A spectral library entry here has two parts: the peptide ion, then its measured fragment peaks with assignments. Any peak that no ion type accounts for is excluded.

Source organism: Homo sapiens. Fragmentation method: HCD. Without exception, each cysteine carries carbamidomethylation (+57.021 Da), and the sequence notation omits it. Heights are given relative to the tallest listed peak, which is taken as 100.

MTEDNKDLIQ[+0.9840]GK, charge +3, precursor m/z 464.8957
102.055	27	imm E
104.053	82	imm M
129.102	99	y1-H2O
130.086	40	y1-NH3
147.113	62	y1
186.124	16	y2-H2O
187.107	13	y2-NH3
204.134	100	y2
205.101	31	a2
233.096	30	b2
315.166	39	y3-H2O
333.177	42	y3
446.262	26	y4
458.756	27	y8++
516.270	22	y9++
559.346	26	y5
571.792	25	y10-H2O++
580.789	24	y10++
631.320	66	y11++
674.375	37	y6
802.456	8	y7
1031.531	14	y9
ID confidence: 99%

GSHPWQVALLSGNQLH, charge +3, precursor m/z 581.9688
110.071	39	imm H
156.076	83	y1
157.133	13	internal-AL-CO
171.112	8	internal-VA
173.128	7	internal-LS-CO
185.128	9	internal-AL
199.180	20	internal-LL-CO
201.123	9	internal-LS
227.175	7	internal-LL
243.107	10	internal-NQ
259.103	9	internal-SGN
269.160	35	y2
276.130	10	y5-NH3++
282.119	20	b3
300.130	18	internal-GNQ
338.645	7	b6-NH3++
347.158	21	b6++
380.191	8	y3-NH3
387.159	20	internal-SGNQ
388.176	7	b7-NH3++
396.692	12	b7++
412.196	17	internal-PWQ
432.210	24	b8++
488.748	7	b9++
511.265	17	y4
565.253	8	b5
568.282	50	y5
637.301	9	y6-H2O
638.294	10	y6-NH3
655.314	100	y6
693.310	46	b6
750.387	8	y7-H2O
768.398	35	y7
792.376	39	b7
845.408	7	b8-H2O
863.411	75	b8
881.482	18	y8
948.503	7	a9
976.499	51	b9
ID confidence: 99%

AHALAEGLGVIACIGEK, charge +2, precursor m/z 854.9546
110.071	19	imm H
129.102	8	y1-H2O
147.112	11	y1
181.108	14	a2
209.103	100	b2
262.129	7	b3-H2O
280.140	92	b3
333.178	14	y3
365.228	7	a4
393.224	23	b4
446.259	7	y4
464.261	21	b5
593.298	8	b6
606.290	18	y5
650.322	9	b7
677.325	22	y6
763.405	10	b8
790.417	15	y7
820.429	10	b9
889.470	6	y8
919.495	10	b10
946.497	20	y9
1059.575	6	y10
1116.604	15	y11
1245.641	10	y12
1316.682	19	y13
1429.758	11	y14
1500.790	12	y15
ID confidence: 99%

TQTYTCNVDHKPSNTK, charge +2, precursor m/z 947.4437
129.102	7	y1-H2O
202.119	5	a2
212.103	7	b2-H2O
213.088	4	b2-NH3
230.114	62	b2
237.124	10	internal-TY-CO
248.161	8	y2
265.119	8	internal-TY
266.161	17	internal-HK
299.135	7	internal-PSN
313.151	25	b3-H2O
314.135	4	b3-NH3
331.161	30	b3
348.156	4	internal-TYT-H2O
362.204	7	y3
366.167	6	internal-TYT
381.188	8	internal-DHK
400.181	6	internal-PSNT
449.235	8	y4
476.212	10	b4-H2O
528.277	13	y5-H2O
546.288	100	y5
577.263	4	b5-H2O
595.272	4	b5
656.372	4	y6-H2O
657.355	4	y6-NH3
674.383	20	y6
700.834	3	y12++
782.364	4	y13++
811.442	35	y7
823.873	4	b14++
832.887	4	y14++
926.471	16	y8
938.430	6	p-H2O++
1025.536	4	y9
1139.583	9	y10
1281.592	4	y11-H2O
1282.574	7	y11-NH3
1299.611	14	y11
1330.591	5	b11-H2O
1348.596	17	b11
1382.643	3	y12-H2O
1383.630	4	y12-NH3
1400.659	20	y12
1563.722	11	y13
1664.770	14	y14
ID confidence: 99%